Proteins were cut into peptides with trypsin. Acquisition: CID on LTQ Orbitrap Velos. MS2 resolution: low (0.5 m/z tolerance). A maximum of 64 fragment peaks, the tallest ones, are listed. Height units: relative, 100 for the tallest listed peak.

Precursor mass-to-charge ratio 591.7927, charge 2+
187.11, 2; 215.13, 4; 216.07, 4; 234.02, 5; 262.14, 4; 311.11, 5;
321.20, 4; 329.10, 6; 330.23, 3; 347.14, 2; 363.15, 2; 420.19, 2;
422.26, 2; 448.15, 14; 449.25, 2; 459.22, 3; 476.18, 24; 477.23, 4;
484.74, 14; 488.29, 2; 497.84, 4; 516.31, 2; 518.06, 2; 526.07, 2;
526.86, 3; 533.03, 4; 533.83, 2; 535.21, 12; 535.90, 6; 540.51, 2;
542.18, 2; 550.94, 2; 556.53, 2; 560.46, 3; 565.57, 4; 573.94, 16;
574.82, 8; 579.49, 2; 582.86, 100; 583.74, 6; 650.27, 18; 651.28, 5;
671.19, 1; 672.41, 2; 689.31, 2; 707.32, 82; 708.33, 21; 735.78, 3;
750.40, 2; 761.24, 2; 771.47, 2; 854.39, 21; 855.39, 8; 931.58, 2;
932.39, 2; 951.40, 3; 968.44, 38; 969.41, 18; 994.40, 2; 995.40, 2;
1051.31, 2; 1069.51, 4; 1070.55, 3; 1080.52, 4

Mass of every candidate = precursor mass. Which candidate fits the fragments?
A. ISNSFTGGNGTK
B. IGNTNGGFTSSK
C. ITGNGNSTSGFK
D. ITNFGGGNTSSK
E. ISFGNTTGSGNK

(D)
Matches among the b and y ions: 6 for A, 7 for B, 5 for C, 16 for D and 2 for E.

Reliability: very strong
Labelled peaks: {"234.02": "y_2", "321.20": "y_3", "422.26": "y_4", "650.27": "y_7", "707.32": "y_8", "854.39": "y_9", "968.44": "y_10", "484.74": "y_10^2", "1069.51": "y_11", "535.21": "y_11^2", "215.13": "b_2", "329.10": "b_3", "476.18": "b_4", "689.31": "y_8-18", "951.40": "y_10-17", "311.11": "b_3-18", "459.22": "b_4-17", "516.31": "b_5-17", "187.11": "a_2", "448.15": "a_4", "582.86": "precursor-18^2", "477.23": "b_4 M+1", "651.28": "y_7 M+1", "708.33": "y_8 M+1", "855.39": "y_9 M+1", "969.41": "y_10 M+1", "1070.55": "y_11 M+1"}